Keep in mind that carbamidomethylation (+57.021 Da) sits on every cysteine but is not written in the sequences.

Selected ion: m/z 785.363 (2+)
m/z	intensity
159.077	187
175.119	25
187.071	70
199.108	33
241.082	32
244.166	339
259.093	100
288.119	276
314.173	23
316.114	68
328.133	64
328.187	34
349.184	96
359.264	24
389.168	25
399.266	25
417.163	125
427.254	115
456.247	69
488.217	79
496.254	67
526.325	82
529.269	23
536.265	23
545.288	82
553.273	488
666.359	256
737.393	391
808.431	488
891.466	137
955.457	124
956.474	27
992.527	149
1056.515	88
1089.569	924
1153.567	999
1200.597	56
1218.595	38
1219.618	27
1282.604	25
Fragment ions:
  159.077 b2+
  175.119 y1+
  187.071 int. GE
  199.108 int. PT
  241.082 int. EE-H2O
  259.093 int. EE
  288.119 b3+
  316.114 int. GEE
  349.184 y3+
  389.168 a4+
  417.163 b4+
  488.217 int. PTM[Oxidation]AA
  496.254 y4+
  553.273 y5+
  666.359 y6+
  737.393 y7+
  808.431 y8+
  891.466 y9-CH4SO+
  955.457 y9+
  1056.515 y10+
  1089.569 y11-CH4SO+
  1153.567 y11+
  1282.604 y12+
Match: TGEEPTM[Oxidation]AAIGFSSR (near certain)
Mods: oxidation on M7
Matched intensity: 81%
Bonds covered: 12 of 14
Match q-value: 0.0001
Measured neutral mass: 1568.711 Da
Residues whose order the peaks leave open: T1-G2

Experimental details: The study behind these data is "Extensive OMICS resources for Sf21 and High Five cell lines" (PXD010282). Species in the dataset: Spodoptera frugiperda and Trichoplusia ni. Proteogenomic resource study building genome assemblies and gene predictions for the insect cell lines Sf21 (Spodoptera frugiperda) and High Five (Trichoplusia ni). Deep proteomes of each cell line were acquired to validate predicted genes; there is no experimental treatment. Experimental condition: strain: High Five; material: cells; extract: tryptic peptides, high pH reversed-phase prefractionated; method: MaxQuant Andromeda peak list, HCD FTMS. Digestion enzyme: trypsin. Note that fragments of known charge are reported as if singly charged.